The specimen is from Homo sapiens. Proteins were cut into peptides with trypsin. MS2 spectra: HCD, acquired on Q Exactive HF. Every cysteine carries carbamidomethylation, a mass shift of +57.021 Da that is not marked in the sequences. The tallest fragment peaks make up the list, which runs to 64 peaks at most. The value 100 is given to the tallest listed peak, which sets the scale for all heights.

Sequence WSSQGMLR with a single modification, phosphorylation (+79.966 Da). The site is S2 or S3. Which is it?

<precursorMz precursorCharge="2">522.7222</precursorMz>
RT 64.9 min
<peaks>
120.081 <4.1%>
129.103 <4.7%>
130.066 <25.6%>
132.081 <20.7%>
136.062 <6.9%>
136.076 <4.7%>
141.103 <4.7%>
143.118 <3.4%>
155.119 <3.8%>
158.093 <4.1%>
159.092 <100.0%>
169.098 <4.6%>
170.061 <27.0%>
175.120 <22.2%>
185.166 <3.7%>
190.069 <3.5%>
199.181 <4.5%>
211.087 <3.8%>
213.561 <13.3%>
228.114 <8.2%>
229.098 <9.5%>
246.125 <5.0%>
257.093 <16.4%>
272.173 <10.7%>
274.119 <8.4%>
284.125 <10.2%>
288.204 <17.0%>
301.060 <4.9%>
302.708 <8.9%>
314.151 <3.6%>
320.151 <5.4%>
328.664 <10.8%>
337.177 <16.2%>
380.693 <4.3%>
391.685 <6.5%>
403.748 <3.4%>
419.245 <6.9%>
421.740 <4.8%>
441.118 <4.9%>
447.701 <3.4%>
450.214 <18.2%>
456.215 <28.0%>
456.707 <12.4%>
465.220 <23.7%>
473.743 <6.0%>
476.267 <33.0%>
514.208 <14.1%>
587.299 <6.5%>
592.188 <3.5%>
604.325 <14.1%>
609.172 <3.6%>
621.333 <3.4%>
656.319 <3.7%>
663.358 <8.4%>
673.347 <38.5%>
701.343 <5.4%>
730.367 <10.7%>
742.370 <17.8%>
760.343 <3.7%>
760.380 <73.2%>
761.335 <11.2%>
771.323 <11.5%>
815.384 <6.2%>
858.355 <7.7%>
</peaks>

With the modification on S3 there is a fit to b2 at 274.119 and y6 at 771.323; with it on S2 there is not. The modification is located at S3, i.e. WSS[Phospho]QGMLR.

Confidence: 0.99
Identified fragments:
| m/z | ion |
|---|---|
| 158.09 | y1-NH3 |
| 159.09 | immonium W |
| 175.12 | y1 |
| 246.13 | a2 |
| 274.12 | b2 |
| 288.20 | y2 |
| 337.18 | y6-H3PO4++ |
| 380.69 | y7-H3PO4++ |
| 419.25 | y3 |
| 441.12 | b3 |
| 476.27 | y4 |
| 514.21 | precursor-NH3++ |
| 587.30 | y5-NH3 |
| 604.33 | y5 |
| 609.17 | b5-NH3 |
| 673.35 | y6-H3PO4 |
| 760.38 | y7-H3PO4 |
| 771.32 | y6 |
| 858.36 | y7 |